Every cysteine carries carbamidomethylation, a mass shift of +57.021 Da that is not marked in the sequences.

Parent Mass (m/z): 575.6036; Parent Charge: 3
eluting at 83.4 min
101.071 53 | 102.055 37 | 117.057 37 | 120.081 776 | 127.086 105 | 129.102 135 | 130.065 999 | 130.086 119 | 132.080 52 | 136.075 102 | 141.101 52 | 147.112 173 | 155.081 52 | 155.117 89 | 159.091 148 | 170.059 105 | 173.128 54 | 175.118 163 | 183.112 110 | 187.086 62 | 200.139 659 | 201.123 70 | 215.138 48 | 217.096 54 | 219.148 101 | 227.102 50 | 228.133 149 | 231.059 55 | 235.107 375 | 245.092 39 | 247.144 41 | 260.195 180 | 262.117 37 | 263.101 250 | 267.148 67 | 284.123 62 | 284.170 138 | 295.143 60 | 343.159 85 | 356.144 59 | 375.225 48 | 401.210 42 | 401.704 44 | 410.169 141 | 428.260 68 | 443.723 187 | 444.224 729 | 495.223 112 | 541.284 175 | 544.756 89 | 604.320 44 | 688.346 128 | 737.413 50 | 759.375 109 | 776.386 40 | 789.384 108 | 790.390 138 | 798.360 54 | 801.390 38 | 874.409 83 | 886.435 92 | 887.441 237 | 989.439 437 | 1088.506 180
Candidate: NIDFFVN[Deamidated]DAFGTAHR [very high]
Mods: deamidation on N7 | Formula: C78H109N21O24 | Precursor error: -3.7 ppm | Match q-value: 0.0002 | Species: Marchantia polymorpha | Stretches of unproven order: N1-I2, D8-A9, G11-H14
Ions assigned:
m/z 120.081: F immonium
m/z 175.118: y1
m/z 200.139: a2
m/z 228.133: b2
m/z 343.159: b3
m/z 410.169: int DFF
m/z 495.223: y9++
m/z 541.284: y5
m/z 544.756: y10++
m/z 688.346: y6
m/z 874.409: y8
m/z 989.439: y9
m/z 1088.506: y10

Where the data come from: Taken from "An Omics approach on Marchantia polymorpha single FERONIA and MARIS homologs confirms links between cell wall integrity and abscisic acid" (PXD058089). The material is from Marchantia polymorpha. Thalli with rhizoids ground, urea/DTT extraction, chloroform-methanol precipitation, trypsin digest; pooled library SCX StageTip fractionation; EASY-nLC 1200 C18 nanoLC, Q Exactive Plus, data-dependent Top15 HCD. Sample details: run type: fraction series; material: thallus with rhizoids; pooled conditions: Tak-1, Tak-2, Mpfer-1, Mpmri-1; extract: strong cation exchange fractionation; fraction: SCX fraction 7. Digestion protease: trypsin. Spectra were acquired by HCD fragmentation; the instrument was Q Exactive Plus.